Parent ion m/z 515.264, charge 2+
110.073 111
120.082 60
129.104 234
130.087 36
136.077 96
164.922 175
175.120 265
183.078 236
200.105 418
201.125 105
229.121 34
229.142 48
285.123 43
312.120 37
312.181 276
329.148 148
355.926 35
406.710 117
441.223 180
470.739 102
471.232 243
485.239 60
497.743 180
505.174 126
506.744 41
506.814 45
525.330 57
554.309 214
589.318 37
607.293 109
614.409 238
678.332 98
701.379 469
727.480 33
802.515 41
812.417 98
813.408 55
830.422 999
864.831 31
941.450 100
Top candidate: AQEFLQ(+0.98)HR
ID confidence: 0.99
Elemental formula: C45H68N14O14
Theoretical neutral mass: 1028.5039 Da
Explained intensity: 68%
Bonds covered: 6 of 7
Protein: Actin-related protein 8 (ACTR8, Q9H981)
Location: 547-554
Organism: Homo sapiens
Measured neutral mass: 1028.513 Da
Order taken from the database: A1-Q2
Fragment annotation:
immonium H: 110.073
immonium F: 120.082
y1: 175.120
b2-NH3: 183.078
b2: 200.105
b3-NH3: 312.120
y2: 312.181
b3: 329.148
y6-H2O 2+: 406.710
y3: 441.223
y7-H2O 2+: 470.739
y7-NH3 2+: 471.232
y4: 554.309
y5: 701.379
y6-H2O: 812.417
y6: 830.422
y7-NH3: 941.450

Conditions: The sample was sourced from Homo sapiens. Proteins were proteolysed with trypsin. Ion dissociation was performed by HCD.